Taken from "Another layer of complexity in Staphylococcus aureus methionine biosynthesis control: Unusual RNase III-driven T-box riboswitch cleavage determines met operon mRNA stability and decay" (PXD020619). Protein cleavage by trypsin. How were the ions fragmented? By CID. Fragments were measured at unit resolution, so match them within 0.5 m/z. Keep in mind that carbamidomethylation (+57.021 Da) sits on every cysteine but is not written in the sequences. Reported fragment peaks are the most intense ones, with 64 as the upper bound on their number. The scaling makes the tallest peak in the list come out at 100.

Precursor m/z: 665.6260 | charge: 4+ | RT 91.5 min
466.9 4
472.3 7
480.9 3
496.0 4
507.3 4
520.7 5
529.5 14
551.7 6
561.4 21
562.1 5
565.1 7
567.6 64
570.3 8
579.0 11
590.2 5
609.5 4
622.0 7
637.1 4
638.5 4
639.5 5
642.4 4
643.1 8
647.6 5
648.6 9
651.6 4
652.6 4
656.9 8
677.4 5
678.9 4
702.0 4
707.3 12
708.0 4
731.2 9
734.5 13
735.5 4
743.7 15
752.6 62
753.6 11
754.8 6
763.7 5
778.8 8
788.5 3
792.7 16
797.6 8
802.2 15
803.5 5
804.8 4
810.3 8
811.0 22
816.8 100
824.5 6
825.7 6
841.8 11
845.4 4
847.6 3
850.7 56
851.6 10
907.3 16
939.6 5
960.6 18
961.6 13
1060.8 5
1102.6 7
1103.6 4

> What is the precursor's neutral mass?
2658.475 Da = 4 × (m/z − 1.00728).

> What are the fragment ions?
677.4 y7
734.5 y8 +G
847.6 y9 +L
678.9 y14(2+)
752.6 y15(2+) +F
802.2 y16(2+) +V
850.7 y17(2+) +P
567.6 y17(3+)
816.8 y23(3+)
570.3 b5
797.6 b7 +LN
960.6 b8 +Y
579.0 b10(2+) +PV
702.0 b12(2+) +FV
907.3 b16(2+)
643.1 b17(3+) +L
743.7 y15-18(2+)
735.5 y8 iso1

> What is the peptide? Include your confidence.
LVNDKLNYPVFVKPANLGSSVGISK
Confidence in the match: 99%

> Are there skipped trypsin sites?
Count: 1. Location: after K5.

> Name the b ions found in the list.
b5, b7, b8, b10, b12, b16 and b17.